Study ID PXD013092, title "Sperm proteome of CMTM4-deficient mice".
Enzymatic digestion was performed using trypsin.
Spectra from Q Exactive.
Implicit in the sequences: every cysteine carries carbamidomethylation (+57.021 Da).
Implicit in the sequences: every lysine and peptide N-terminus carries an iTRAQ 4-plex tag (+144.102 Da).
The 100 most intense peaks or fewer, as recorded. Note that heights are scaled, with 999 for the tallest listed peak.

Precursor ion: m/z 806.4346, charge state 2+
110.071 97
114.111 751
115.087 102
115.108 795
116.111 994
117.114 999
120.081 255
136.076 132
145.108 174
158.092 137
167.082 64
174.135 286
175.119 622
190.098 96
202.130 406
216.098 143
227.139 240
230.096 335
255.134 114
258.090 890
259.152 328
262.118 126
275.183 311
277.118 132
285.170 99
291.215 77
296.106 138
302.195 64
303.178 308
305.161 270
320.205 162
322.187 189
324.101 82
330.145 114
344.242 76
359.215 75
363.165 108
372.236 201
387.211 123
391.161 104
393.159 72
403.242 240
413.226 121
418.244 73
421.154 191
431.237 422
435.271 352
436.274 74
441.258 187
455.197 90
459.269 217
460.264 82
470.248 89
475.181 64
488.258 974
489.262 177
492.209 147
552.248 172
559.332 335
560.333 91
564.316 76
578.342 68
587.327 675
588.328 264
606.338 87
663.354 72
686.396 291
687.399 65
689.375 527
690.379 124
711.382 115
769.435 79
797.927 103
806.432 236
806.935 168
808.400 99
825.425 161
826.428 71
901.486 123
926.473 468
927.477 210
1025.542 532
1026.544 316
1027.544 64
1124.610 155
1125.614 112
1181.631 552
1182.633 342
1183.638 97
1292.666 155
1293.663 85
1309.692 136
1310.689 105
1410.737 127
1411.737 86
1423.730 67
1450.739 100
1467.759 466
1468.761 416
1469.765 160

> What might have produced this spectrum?
GTQGVVTNFEIFR (99%)

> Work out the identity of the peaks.
tag reporter at 114.111, tag reporter at 115.108, tag reporter at 116.111, tag reporter at 117.114, F immonium at 120.081, whole tag at 145.108, y1-NH3 at 158.092, a1 at 174.135, y1 at 175.119, b1 at 202.130, internal TN at 216.098, internal NF at 262.118, a2 at 275.183, internal FE at 277.118, b2-H2O at 285.170, b2 at 303.178, y2-NH3 at 305.161, y2 at 322.187, internal TNF at 363.165, internal NFE at 391.161, a3 at 403.242, b3-H2O at 413.226, y3-NH3 at 418.244, b3 at 431.237, y3 at 435.271, y3 13C at 436.274, a4 at 460.264, b4-H2O at 470.248, b4 at 488.258, b4 13C at 489.262, internal TNFE at 492.209, a5 at 559.332, a5 13C at 560.333, y4 at 564.316, b5 at 587.327, b5 13C at 588.328, b6 at 686.396, b6 13C at 687.399, y5 at 711.382, b7-H2O at 769.435, precursor-NH3 2+ at 797.927, precursor 2+ at 806.432, precursor 2+ 13C at 806.935, y6-NH3 at 808.400, y6 at 825.425, y6 13C at 826.428, b8 at 901.486, y7 at 926.473, y7 13C at 927.477, y8 at 1025.542, y8 13C at 1026.544, y8 13C2 at 1027.544, y9 at 1124.610, y9 13C at 1125.614, y10 at 1181.631, y10 13C at 1182.633, y10 13C2 at 1183.638, y11-NH3 at 1292.666, y11-NH3 13C at 1293.663, y11 at 1309.692, y11 13C at 1310.689, y12 at 1410.737, y12 13C at 1411.737

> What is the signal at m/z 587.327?
m/z 587.327 = b5; the first 5 residues (GTQGV), charge 1+.

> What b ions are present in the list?
b1, b2, b3, b4, b5, b6 and b8.

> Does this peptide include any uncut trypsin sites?
No.